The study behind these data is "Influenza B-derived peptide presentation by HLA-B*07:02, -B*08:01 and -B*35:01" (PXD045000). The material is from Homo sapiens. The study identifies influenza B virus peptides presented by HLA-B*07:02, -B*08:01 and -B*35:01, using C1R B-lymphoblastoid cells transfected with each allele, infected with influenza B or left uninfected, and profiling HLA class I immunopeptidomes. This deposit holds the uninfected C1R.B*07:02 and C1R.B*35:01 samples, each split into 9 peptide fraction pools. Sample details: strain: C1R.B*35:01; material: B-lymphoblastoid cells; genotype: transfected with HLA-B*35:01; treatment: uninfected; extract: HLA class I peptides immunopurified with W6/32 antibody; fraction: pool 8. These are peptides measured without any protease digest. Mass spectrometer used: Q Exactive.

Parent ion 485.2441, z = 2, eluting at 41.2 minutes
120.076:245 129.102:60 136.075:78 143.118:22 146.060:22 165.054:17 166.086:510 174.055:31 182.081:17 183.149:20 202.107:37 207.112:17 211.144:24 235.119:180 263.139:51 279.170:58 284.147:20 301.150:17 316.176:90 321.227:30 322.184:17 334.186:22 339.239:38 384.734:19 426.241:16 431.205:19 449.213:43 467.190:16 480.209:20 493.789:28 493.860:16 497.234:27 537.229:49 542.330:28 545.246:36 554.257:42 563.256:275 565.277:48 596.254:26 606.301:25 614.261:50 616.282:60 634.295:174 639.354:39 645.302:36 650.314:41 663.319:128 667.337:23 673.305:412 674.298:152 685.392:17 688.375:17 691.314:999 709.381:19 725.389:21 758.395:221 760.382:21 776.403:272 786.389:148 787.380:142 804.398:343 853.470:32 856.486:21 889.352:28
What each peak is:
  166.086 y1
  235.119 b2
  279.170 y2
  316.176 b3-H2O
  334.186 b3
  431.205 b4-H2O
  449.213 b4
  497.234 internal-PVDNA
  545.246 b5-H2O
  554.257 internal-PVDNAG
  563.256 b5
  606.301 a6
  616.282 b6-H2O
  634.295 b6
  663.319 a7
  673.305 b7-H2O
  691.314 b7
  776.403 a8
  786.389 b8-H2O
  804.398 b8
Putative peptide: HPVDNAGLF, probability 0.99
Mods: none
Calculated monoisotopic mass: 968.4716 Da
Bond coverage: 7 of 8
Measured neutral mass: 968.474 Da
Stretches of unproven order: H1-P2